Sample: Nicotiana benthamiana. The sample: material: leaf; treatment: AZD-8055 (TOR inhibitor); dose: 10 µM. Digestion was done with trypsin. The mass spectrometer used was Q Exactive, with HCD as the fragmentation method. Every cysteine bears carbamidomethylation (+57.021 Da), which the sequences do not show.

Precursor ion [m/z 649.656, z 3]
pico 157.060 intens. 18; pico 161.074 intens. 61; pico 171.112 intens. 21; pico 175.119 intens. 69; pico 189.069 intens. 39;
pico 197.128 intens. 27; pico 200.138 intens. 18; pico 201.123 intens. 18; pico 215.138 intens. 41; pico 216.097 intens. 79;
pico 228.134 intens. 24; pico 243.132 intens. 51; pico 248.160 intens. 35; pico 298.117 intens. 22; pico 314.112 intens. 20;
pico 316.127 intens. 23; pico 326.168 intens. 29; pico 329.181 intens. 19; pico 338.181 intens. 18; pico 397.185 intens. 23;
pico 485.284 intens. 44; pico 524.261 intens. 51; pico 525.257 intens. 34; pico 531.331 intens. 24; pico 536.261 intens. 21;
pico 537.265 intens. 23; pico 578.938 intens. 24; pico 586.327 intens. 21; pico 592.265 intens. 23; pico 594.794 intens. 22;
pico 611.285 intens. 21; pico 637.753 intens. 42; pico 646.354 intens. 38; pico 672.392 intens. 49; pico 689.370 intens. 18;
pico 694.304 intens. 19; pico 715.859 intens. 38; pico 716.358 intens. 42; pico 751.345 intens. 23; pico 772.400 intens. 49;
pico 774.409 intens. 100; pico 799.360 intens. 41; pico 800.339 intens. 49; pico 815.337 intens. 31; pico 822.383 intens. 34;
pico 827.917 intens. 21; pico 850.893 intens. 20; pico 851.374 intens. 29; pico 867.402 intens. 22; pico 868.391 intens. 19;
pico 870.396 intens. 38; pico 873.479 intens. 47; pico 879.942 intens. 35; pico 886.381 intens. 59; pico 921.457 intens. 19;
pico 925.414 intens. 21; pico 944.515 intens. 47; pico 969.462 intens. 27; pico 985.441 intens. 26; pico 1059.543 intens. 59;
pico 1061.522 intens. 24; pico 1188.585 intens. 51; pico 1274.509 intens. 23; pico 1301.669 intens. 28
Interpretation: GMSQLELEDAVQDDLKR (99%)
Mods: none; Formula: C80H135N23O31S; Calculated monoisotopic mass: 1945.9415 Da; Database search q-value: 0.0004
Labelled peaks:
| m/z | ion |
|---|---|
| 175.119 | y1 |
| 646.354 | y5 |
| 774.409 | y6 |
| 873.479 | y7 |
| 944.515 | y8 |
| 1059.543 | y9 |
| 1188.585 | y10 |
| 594.794 | y10^2 |
| 1301.669 | y11 |
| 715.859 | y12^2 |
| 772.400 | y13^2 |
| 879.942 | y15^2 |
| 189.069 | b2 |
| 200.138 | y3-NH3^2 |
| 827.917 | y14-NH3^2 |
| 870.396 | b8-H2O |
| 161.074 | a2 |
| 329.181 | internal-SQL |
| 716.358 | y12^2 isotope |